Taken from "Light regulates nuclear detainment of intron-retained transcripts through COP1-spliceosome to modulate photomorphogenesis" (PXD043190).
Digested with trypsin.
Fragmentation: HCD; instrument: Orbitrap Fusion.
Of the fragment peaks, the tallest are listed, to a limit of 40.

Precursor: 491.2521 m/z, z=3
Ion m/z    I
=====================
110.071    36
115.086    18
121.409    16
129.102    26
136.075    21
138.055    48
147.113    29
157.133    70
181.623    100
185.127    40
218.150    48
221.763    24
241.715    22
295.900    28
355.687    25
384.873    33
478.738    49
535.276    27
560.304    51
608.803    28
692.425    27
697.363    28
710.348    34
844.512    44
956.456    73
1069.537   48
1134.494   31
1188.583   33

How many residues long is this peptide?
15 residues.

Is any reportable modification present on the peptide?
Yes. Mods: oxidation on M4.

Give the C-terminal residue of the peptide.
Lysine (K).

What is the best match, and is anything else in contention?
LAAM(ox)LGAMHGDGIAK [confident]

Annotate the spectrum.
147.113  y1+
218.150  y2+
560.304  y6+
697.363  y7+
956.456  y10+
478.738  y10++
1069.537  y11+
535.276  y11++
608.803  y12++
185.127  b2+
129.102  y1-H2O+
157.133  a2+
110.071  immonium H

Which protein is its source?
(thale cress) hypothetical protein (AXX17_At5g56720, A0A178UDG0), residues 180 to 194.

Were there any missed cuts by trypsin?
No.